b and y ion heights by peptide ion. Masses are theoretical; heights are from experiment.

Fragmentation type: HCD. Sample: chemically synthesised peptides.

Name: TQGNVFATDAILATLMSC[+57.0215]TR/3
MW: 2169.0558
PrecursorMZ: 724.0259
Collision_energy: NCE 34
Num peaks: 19
175.119 18 y1
230.114 16 b2
276.167 7 y2
287.135 3 b3
401.178 6 b4
436.197 19 y3
500.246 18 b5
523.229 58 y4
647.315 9 b6
654.270 100 y5
718.352 6 b7
767.354 41 y6
868.402 65 y7
934.427 20 b9
939.439 73 y8
1005.464 39 b10
1052.523 39 y9
1118.548 23 b11
1165.607 3 y10

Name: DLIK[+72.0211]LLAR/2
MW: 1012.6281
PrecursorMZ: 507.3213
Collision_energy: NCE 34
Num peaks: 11
175.119 18 y1
229.118 32 b2
246.156 17 y2
336.724 5 y5(2+)
342.202 2 b3
359.240 21 y3
393.266 9 y6(2+)
472.324 54 y4
542.318 4 b4
672.440 100 y5
785.524 54 y6

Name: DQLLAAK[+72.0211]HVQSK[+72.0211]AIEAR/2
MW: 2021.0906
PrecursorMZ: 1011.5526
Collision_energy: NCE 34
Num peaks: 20
175.119 36 y1
244.093 100 b2
246.156 39 y2
357.177 72 b3
375.199 12 y3
470.261 12 b4
541.298 15 b5
559.320 17 y5
612.335 11 b6
705.889 8 y11(2+)
776.926 6 y13(2+)
846.468 20 y7
974.527 30 y8
1048.579 7 b9
1073.595 43 y9
1210.654 54 y10
1410.770 14 y11
1481.807 11 y12
1552.844 15 y13
1665.928 7 y14

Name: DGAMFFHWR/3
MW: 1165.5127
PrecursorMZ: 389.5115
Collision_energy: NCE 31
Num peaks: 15
173.056 63 b2
175.119 31 y1
244.093 16 b3
249.632 58 y3(2+)
323.166 51 y4(2+)
361.198 55 y2
375.133 2 b4
396.701 94 y5(2+)
462.221 52 y6(2+)
497.739 23 y7(2+)
498.257 94 y3
526.250 9 y8(2+)
645.326 100 y4
792.394 65 y5
923.435 5 y6

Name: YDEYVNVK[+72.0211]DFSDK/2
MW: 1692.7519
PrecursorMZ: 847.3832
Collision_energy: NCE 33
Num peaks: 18
147.113 9 y1
262.140 11 y2
279.098 89 b2
349.172 25 y3
408.140 100 b3
496.240 36 y4
571.203 15 b4
611.267 42 y5
670.272 3 b5
784.315 1 b6
811.383 66 y6
883.383 3 b7
910.452 28 y7
1024.495 86 y8
1123.563 55 y9
1286.626 20 y10
1415.669 8 y11
1530.696 6 y12

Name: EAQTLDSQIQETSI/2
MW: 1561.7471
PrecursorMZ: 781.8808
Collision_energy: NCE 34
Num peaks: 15
132.102 27 y1
201.087 11 b2
219.134 100 y2
320.182 15 y3
329.146 43 b3
430.193 24 b4
449.224 4 y4
543.277 20 b5
577.283 8 y5
658.304 11 b6
745.336 11 b7
873.395 31 b8
986.479 20 b9
1020.484 21 y9
1114.537 7 b10

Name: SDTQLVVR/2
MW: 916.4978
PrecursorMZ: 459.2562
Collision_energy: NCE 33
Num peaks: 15
175.119 47 y1
203.066 34 b2
243.674 1 y4(2+)
274.187 27 y2
304.114 5 b3
307.703 1 y5(2+)
358.227 1 y6(2+)
373.256 54 y3
432.173 2 b4
486.340 100 y4
545.257 2 b5
614.398 47 y5
644.325 3 b6
715.446 52 y6
830.473 8 y7

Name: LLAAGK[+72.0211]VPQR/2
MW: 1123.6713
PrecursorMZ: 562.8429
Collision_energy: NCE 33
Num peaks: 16
175.119 15 y1
227.175 43 b2
298.213 14 b3
350.211 1 y5(2+)
369.250 1 b4
378.722 3 y6(2+)
400.230 41 y3
414.240 3 y7(2+)
449.759 1 y8(2+)
499.299 21 y4
626.387 2 b6
699.415 8 y5
756.436 53 y6
827.473 49 y7
898.510 100 y8
1011.595 8 y9

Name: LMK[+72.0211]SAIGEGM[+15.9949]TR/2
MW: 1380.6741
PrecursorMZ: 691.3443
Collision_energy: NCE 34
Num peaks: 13
175.119 33 y1
245.132 71 b2
276.167 4 y2
445.248 52 b3
480.223 22 y4
532.280 9 b4
569.282 9 y10(2+)
609.266 15 y5
666.288 99 y6
779.372 56 y7
850.409 45 y8
937.441 100 y9
1137.557 44 y10

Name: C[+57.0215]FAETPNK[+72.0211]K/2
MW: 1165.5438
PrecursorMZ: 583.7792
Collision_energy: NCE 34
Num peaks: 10
147.113 27 y1
279.666 3 y4(2+)
347.229 28 y2
430.230 5 y7(2+)
461.272 12 y3
558.325 100 y4
659.372 44 y5
788.415 18 y6
859.452 73 y7
1006.520 11 y8

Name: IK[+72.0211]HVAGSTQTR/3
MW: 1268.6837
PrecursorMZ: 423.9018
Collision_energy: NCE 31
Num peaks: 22
175.119 48 y1
202.616 1 y3(2+)
226.137 2 b3(2+)
253.140 11 y4(2+)
275.671 28 b4(2+)
276.167 14 y2
311.190 8 b5(2+)
314.207 7 b2
339.700 6 b6(2+)
404.225 18 y3
451.266 100 b3
478.749 9 y9(2+)
505.273 31 y4
550.335 23 b4
578.807 25 y10(2+)
592.305 20 y5
621.372 8 b5
649.326 47 y6
678.393 4 b6
720.363 29 y7
765.425 8 b7
819.432 5 y8